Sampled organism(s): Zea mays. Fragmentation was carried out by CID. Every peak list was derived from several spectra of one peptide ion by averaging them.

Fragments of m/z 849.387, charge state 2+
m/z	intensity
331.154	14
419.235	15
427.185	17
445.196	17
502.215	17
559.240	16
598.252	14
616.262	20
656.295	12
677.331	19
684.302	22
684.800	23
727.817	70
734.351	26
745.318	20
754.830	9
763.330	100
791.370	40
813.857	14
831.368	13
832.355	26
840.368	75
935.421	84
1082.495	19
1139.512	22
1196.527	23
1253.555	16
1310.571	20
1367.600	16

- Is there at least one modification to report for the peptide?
  No, none.

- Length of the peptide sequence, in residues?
  It contains 20 residues.

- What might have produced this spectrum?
  ATASGGGGGFSGGGGSNMLR
Confidence: high, 99%

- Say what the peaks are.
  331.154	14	b4
419.235	15	y3
427.185	17	b6-H2O
445.196	17	b6
502.215	17	b7
559.240	16	b8
598.252	14	b9-H2O
616.262	20	b9
656.295	12	?
677.331	19	y6
684.302	22	y16++
684.800	23	y16++ isotope
727.817	70	y17++
734.351	26	y7
745.318	20	b10-H2O
754.830	9	y18-NH3++
763.330	100	b10
791.370	40	y8
813.857	14	y19++
831.368	13	y9-NH3
832.355	26	b11-H2O
840.368	75	p-H2O++
935.421	84	y10
1082.495	19	y11
1139.512	22	y12
1196.527	23	y13
1253.555	16	y14
1310.571	20	y15
1367.600	16	y16

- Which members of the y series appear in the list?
  y3, y6, y7, y8, y10, y11, y12, y13, y14, y15, y16, y17 and y19.